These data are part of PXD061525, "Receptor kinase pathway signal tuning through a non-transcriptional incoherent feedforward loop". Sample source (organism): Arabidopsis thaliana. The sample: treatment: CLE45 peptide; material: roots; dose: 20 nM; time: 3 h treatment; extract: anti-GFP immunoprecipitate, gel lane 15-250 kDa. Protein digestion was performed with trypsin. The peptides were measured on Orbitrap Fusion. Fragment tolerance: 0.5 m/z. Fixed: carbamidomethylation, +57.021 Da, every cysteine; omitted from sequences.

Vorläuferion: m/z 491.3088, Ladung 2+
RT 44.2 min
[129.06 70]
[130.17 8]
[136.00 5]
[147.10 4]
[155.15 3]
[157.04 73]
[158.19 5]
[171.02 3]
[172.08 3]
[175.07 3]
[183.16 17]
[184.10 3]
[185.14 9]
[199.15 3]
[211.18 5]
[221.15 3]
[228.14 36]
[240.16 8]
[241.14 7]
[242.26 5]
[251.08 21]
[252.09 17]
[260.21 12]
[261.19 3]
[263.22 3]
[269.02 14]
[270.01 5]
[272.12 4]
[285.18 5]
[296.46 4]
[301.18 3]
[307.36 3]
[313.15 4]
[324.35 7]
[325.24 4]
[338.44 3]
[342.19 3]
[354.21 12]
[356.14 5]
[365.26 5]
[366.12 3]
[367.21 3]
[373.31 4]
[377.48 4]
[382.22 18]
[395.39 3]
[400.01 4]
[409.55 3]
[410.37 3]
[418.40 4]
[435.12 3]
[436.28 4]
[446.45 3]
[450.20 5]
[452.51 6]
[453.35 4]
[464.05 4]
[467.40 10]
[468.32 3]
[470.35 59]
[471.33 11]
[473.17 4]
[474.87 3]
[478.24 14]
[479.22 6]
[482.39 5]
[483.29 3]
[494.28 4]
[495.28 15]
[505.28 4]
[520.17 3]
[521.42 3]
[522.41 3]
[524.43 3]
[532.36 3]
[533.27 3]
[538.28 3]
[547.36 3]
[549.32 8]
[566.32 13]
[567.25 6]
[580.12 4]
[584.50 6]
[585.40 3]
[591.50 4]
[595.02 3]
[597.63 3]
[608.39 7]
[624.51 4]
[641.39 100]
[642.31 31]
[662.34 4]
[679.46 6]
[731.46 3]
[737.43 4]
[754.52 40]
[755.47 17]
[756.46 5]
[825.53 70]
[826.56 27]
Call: GVAIGNPLLK (0.99)
Chemical formula: C45H80N12O12 | Monoisotopic mass: 980.6019 Da | Explained intensity: 57% | Bond coverage: 7 of 9
Ions assigned: y6 at 641.39, b2 at 157.04, a2 at 129.06, y8 at 825.53, y4 at 470.35, y7 at 754.52, b3 at 228.14, y6 isotope at 642.31, y8 isotope at 826.56, y7 isotope at 755.47, b6-NH3 at 495.28, y2 at 260.21, y4 isotope at 471.33, y7-NH3 at 737.43, y3 at 373.31, b6-H2O at 494.28, y1 at 147.10